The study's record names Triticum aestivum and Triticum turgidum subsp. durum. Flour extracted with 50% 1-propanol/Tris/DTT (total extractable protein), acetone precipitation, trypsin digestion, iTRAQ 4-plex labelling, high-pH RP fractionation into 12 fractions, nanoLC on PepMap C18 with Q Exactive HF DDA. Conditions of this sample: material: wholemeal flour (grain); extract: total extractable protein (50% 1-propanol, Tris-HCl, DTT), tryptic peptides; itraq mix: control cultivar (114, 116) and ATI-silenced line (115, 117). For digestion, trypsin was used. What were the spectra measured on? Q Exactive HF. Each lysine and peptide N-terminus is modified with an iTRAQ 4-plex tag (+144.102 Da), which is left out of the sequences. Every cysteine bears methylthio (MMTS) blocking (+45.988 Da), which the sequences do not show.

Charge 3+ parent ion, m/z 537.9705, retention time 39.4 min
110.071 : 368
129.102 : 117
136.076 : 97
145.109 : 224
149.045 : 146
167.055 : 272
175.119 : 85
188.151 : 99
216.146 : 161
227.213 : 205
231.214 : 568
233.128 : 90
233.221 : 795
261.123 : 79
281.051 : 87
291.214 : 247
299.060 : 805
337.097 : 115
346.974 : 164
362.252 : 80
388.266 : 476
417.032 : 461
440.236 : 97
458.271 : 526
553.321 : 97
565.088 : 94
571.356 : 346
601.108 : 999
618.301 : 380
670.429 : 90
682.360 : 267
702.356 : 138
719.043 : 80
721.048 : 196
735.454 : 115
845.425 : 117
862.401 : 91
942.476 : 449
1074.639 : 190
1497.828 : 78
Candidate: ALEIVPYEIHQR
Conf.: 0.99
Modifications: only the fixed ones | Mass error: -0.3 ppm | Backbone bonds with an ion: 9 of 11 | Precursor neutral mass: 1610.890 Da
Fragment matches: b3 at 458.27; y7 at 942.48; immonium H at 110.07; b4 at 571.36; y5 at 682.36; tag ion at 145.11; b1 at 216.15; y6 at 845.43; a1 at 188.15; y4 at 553.32; y3 at 440.24; immonium Y at 136.08; b5 at 670.43; y1 at 175.12